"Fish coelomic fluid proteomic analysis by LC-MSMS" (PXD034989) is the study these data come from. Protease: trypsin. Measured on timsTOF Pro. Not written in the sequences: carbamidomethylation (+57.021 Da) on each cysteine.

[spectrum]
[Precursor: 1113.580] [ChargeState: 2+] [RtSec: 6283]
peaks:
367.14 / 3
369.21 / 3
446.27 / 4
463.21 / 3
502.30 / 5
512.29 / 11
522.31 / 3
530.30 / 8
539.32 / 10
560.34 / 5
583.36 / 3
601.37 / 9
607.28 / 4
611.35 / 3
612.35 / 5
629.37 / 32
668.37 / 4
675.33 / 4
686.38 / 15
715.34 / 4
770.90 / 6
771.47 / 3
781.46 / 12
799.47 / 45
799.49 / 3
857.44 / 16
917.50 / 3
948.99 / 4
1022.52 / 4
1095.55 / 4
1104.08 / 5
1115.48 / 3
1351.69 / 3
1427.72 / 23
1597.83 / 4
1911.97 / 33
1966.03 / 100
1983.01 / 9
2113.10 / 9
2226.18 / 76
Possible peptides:
- IFPTAVGLPMELSFYTAAVAK | 90%
Chemical formula: C106H164N22O28S
Monoisotopic mass: 2225.1806 Da
Share of listed intensity explained: 76%
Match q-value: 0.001
Order not shown by the fragments: P3-A5, P9-Y15, T16-K21
Labelled peaks: 560.34 (y6), 1427.72 (y13), 770.90 (y14++), 1597.83 (y15), 1966.03 (y19), 2113.10 (y20), 530.30 (b5), 629.37 (b6), 686.38 (b7), 799.47 (b8), 512.29 (b5-H2O), 611.35 (b6-H2O), 668.37 (b7-H2O), 781.46 (b8-H2O), 502.30 (a5), 601.37 (a6), 771.47 (a8), 2226.18 (precursor), 369.21 (int(PTAV)), 539.32 (int(PTAVGL))